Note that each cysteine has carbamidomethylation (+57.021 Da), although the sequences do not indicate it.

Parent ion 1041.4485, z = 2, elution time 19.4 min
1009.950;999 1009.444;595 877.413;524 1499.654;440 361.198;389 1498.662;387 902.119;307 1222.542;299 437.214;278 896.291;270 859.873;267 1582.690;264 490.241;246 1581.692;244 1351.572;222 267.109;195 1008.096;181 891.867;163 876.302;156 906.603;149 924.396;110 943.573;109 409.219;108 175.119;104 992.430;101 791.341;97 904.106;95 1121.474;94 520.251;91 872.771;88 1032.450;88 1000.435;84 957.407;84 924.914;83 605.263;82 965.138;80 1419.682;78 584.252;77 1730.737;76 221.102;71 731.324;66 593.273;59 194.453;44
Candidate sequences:
1. AVEHM(+15.99)FETEDGSKDEWR (99%)
Mods: oxidation on M5; Elemental formula: C88H128N24O33S; Share of listed intensity explained: 66%; Cleavages seen: 12 of 16; From protein: Spindlin-1 (SPIN1, Q9Y657); Position in protein: 136-152; Species: Homo sapiens; Neutral mass: 2080.882 Da; Order not shown by the fragments: A1-E3, G11-K13
Peaks accounted for: 175.119 -> y(1), 361.198 -> y(2), 409.219 -> a(4), 437.214 -> b(4), 490.241 -> y(3), 520.251 -> b(5)-CH4SO, 584.252 -> b(5), 605.263 -> y(4), 731.324 -> b(6), 859.873 -> y(14)-CH4SO 2+, 877.413 -> y(7), 891.867 -> y(14) 2+, 992.430 -> y(8), 1009.444 -> parent-CH4SO 2+, 1009.950 -> parent-CH4SO 2+ iso1, 1032.450 -> parent-H2O 2+, 1121.474 -> y(9), 1222.542 -> y(10), 1351.572 -> y(11), 1498.662 -> y(12), 1499.654 -> y(12) iso1

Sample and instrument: The material is from Homo sapiens. The digestion used trypsin. For these measurements the instrument was Q Exactive HF and fragmentation was done by HCD.